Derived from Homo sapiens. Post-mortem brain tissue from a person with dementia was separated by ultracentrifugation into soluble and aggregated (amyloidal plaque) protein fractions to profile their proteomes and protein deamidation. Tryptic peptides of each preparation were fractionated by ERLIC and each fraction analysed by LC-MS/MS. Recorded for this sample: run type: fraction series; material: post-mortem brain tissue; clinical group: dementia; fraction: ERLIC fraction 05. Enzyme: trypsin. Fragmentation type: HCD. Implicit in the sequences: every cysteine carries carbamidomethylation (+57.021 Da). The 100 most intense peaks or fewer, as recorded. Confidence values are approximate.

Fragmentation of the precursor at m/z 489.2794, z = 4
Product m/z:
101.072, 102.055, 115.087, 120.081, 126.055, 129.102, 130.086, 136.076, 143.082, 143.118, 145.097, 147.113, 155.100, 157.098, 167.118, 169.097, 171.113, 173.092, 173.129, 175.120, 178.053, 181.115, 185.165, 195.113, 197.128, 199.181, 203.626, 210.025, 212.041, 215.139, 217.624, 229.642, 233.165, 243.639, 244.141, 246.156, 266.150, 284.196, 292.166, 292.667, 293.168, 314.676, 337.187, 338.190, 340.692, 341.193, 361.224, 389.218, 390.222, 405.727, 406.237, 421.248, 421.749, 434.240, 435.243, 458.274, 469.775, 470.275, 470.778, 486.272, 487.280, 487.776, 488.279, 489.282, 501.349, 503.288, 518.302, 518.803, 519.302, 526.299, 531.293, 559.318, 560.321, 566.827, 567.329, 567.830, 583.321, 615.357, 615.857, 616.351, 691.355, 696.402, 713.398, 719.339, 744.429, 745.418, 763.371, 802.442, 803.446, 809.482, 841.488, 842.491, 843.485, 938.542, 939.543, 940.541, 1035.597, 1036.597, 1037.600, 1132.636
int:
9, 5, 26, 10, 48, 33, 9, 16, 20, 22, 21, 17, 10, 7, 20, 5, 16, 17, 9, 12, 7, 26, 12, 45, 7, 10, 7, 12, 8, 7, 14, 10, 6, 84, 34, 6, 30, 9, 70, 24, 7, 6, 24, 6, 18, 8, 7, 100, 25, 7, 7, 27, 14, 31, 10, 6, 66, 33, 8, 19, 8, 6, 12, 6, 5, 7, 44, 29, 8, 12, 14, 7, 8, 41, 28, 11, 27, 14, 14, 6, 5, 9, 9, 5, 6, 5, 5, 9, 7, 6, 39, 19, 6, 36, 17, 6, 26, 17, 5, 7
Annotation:
- 147.11: y1
- 173.13: y3^2
- 501.35: y4
- 744.43: y7
- 841.49: y8
- 421.25: y8^2
- 938.54: y9
- 469.78: y9^2
- 1035.60: y10
- 518.30: y10^2
- 566.83: y11^2
- 615.36: y12^2
- 143.08: b2
- 337.19: b4
- 434.24: b5
- 531.29: b6
- 129.10: y1-H2O
- 130.09: y1-NH3
- 115.09: a2
- 489.28: p^4
- 266.15: int(APP)
- 292.17: int(PPP)
- 389.22: int(PPPP)
- 470.28: int(DRVV)
- 486.27: int(PPPPP)
- 583.32: int(PPPPPP)
- 293.17: int(PPP) 13C
- 338.19: b4 13C
- 390.22: int(PPPP) 13C
- 421.75: y8^2 13C
- 435.24: b5 13C
- 487.28: int(PPPPP) 13C
- 518.80: y10^2 13C
- 519.30: y10^2 13C2
- 567.33: y11^2 13C
- 567.83: y11^2 13C2
- 615.86: y12^2 13C
- 842.49: y8 13C
- 939.54: y9 13C
- 940.54: y9 13C2
- 1036.60: y10 13C
- 1037.60: y10 13C2
Proposed peptide: AAPPPPPPPPPPPGADRVVK 99%
Modified residues: none; Molecular formula: C92H144N24O23; Precursor mass error: +2.5 ppm; Matched intensity: 57%; Cleavages seen: 13 of 19; From protein: Serine/threonine-protein phosphatase 2B catalytic subunit beta isoform (PPP3CB, P16298); Organism: Homo sapiens; Order taken from the database: G14-D16